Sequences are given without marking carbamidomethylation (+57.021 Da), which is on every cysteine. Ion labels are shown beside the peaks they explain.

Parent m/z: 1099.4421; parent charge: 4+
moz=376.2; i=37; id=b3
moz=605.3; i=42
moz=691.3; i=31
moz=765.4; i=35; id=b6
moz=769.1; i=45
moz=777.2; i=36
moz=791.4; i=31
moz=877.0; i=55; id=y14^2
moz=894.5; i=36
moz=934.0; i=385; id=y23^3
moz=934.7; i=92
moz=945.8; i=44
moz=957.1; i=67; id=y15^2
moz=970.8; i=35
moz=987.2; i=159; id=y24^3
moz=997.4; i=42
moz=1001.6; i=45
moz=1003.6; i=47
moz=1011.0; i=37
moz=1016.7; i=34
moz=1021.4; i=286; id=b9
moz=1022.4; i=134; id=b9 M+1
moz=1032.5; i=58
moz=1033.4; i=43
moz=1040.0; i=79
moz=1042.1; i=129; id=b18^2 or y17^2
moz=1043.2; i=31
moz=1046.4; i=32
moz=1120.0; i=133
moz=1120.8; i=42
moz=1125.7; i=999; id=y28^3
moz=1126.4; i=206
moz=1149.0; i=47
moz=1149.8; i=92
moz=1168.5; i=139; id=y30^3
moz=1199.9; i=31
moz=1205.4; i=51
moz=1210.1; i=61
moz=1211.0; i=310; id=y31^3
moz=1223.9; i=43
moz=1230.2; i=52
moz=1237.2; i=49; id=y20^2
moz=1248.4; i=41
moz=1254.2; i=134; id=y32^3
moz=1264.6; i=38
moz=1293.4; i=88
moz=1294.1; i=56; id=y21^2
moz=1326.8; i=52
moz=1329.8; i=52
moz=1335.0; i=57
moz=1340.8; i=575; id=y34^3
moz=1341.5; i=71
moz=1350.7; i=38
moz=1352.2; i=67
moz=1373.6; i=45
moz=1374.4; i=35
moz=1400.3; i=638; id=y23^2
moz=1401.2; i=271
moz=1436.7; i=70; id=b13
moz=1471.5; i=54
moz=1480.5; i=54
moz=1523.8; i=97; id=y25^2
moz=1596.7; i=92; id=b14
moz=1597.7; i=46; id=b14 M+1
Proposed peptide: LYVPYEQGAPCASCPDNCDDGLCTN(deam)GCKYEDLYSNCK (prob. 0.65); or LYVPYEQGAPCASCPDNCDDGLCTNGCKYEDLYSN(deam)CK (prob. 0.20)
The peaks do not settle the modification site.
Organism: Homo sapiens

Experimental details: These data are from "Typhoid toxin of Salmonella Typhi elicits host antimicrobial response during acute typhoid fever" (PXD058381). The specimen is from Homo sapiens. Sample details: material: blood plasma, immunodepleted of 14 abundant proteins. The peptides come from proteins digested with trypsin. Instrument: LTQ Orbitrap Elite; fragmentation: CID. The fragment scans are low resolution (about ±0.5 m/z).